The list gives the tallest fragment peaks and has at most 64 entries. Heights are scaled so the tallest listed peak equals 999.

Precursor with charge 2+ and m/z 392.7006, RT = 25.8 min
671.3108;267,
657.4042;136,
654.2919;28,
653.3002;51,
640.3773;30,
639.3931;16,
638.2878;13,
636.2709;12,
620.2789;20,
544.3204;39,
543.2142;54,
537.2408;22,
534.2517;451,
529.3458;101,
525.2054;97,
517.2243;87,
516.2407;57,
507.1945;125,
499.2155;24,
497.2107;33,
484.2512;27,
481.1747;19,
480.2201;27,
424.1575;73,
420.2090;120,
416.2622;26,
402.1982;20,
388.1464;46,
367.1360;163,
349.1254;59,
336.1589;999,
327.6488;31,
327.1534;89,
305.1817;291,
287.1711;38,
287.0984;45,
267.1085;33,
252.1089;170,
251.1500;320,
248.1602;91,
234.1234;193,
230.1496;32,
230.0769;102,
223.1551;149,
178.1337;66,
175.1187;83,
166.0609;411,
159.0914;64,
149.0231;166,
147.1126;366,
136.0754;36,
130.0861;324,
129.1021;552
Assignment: IHNDGTK, probability 0.99
Mods: none | Chemical formula: C32H53N11O12 | Monoisotopic mass: 783.3875 Da | Error: -1.1 ppm | Share of listed intensity explained: 73% | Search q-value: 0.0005 | Measured neutral mass: 783.387 Da | Cleavage: one end was not made by the enzyme
Peak identities:
* 147.11 = y1
* 248.16 = y2
* 305.18 = y3
* 420.21 = y4
* 534.25 = y5
* 671.31 = y6
* 336.16 = y6++
* 251.15 = b2
* 480.22 = b4
* 537.24 = b5
* 638.29 = b6
* 129.10 = y1-H2O
* 130.09 = y1-NH3
* 230.15 = y2-H2O
* 287.17 = y3-H2O
* 402.20 = y4-H2O
* 516.24 = y5-H2O
* 517.22 = y5-NH3
* 653.30 = y6-H2O
* 327.15 = y6-H2O++
* 327.65 = y6-NH3++
* 620.28 = b6-H2O
* 223.16 = a2
* 230.08 = int. ND
* 252.11 = int. HN
* 287.10 = int. NDG
* 367.14 = int. HND
* 388.15 = int. NDGT
* 424.16 = int. HNDG

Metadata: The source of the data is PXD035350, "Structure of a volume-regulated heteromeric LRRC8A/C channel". Species in the dataset: Homo sapiens and Mus musculus. Protease for the digest: trypsin. Acquisition was done on Orbitrap Exploris 480.